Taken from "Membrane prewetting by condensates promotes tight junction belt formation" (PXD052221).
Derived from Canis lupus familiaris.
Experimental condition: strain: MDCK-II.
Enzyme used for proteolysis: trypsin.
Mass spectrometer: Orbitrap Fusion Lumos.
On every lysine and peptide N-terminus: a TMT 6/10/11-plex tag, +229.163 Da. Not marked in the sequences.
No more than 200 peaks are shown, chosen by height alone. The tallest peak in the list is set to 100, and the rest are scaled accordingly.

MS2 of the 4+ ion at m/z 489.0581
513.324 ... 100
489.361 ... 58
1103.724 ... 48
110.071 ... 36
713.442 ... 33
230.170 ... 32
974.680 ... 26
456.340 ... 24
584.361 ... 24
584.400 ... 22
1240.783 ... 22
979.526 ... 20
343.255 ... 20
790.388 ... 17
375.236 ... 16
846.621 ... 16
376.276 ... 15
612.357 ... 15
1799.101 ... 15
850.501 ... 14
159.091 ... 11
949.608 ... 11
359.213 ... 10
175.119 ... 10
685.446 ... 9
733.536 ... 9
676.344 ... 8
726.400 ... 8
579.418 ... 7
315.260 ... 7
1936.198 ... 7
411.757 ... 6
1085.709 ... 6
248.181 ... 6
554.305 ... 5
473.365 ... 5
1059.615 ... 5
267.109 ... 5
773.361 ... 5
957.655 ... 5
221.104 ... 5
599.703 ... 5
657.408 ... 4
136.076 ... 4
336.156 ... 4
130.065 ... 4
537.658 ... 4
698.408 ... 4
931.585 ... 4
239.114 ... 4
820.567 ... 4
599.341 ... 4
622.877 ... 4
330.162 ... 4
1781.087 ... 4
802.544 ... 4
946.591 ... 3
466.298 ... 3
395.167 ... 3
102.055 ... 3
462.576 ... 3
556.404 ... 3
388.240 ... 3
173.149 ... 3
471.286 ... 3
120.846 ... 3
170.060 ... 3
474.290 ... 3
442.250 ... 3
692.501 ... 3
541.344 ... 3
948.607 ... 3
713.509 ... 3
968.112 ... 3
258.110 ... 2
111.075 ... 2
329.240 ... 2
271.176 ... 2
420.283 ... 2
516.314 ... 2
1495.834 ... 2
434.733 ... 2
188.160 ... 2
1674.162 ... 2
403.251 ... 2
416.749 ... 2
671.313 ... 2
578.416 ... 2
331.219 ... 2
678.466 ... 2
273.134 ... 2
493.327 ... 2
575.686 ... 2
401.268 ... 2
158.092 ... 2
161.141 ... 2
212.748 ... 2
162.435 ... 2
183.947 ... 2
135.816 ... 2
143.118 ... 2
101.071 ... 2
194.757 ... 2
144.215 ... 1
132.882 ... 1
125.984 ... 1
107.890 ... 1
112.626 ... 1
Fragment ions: 101.071 -> Imm-Q, 102.055 -> Imm-E, 110.071 -> Imm-H, 111.075 -> Imm-H isotope, 230.170 -> intact tag, 239.114 -> internal EH-CO, 258.110 -> internal QE, 267.109 -> internal EH, 315.260 -> a1, 343.255 -> b1, 376.276 -> y1, 395.167 -> internal QEH, 416.749 -> b5-H2O 2+, 456.340 -> b2, 537.658 -> y9 3+, 554.305 -> b7 2+, 556.404 -> a3, 584.400 -> b3, 685.446 -> a4, 713.442 -> b4, 733.536 -> y2, 846.621 -> y3, 850.501 -> b5, 957.655 -> y4-NH3, 974.680 -> y4, 1085.709 -> y5-H2O, 1103.724 -> y5, 1240.783 -> y6
Putative IDs:
#1 ILQEHEQIKK (99%)
Mods: only the fixed ones
Elemental formula: C80[13C]12H156N19[15N]3O23
Matched intensity: 42%
Bonds covered: 9 of 9
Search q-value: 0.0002
Protein match: Eukaryotic translation initiation factor 3 subunit A (EIF3A, A0A8C0Z702)
Organism: Canis lupus
Precursor neutral mass: 1952.203 Da